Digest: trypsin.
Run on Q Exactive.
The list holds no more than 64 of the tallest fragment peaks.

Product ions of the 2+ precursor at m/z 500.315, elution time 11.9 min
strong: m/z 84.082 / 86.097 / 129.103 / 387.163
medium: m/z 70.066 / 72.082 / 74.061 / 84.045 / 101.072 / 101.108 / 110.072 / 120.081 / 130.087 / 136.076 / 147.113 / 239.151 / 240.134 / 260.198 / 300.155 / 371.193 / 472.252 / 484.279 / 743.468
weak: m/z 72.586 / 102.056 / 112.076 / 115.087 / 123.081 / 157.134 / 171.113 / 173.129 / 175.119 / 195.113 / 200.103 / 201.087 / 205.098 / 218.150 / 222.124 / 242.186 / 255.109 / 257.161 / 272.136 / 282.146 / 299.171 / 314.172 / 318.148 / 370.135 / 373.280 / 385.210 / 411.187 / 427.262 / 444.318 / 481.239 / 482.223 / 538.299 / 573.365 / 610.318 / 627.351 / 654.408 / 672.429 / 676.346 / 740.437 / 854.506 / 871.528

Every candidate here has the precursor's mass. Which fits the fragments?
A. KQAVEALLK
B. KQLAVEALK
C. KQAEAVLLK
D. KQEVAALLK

Option A: KQAVEALLK.

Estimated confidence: near certain
Ions assigned: y1 147.113 | y2 260.198 | y3 373.280 | y4 444.318 | y5 573.365 | y6 672.429 | y7 743.468 | y8 871.528 | b2 257.161 | b4 427.262 | b6 627.351 | b6^2 314.172 | b7 740.437 | y1-18 129.103 | y1-17 130.087 | y2-18 242.186 | y6-18 654.408 | y8-17 854.506 | b2-18 239.151 | b2-17 240.134 | b5-18 538.299 | b6-17 610.318 | a1 101.108 | internal AVE-18 282.146 | internal QAV 299.171 | internal AVE 300.155 | internal AVEA 371.193 | immonium V 72.082 | immonium E-18 84.045 | immonium K-17 84.082 | immonium L/I 86.097 | immonium Q 101.072 | immonium E 102.056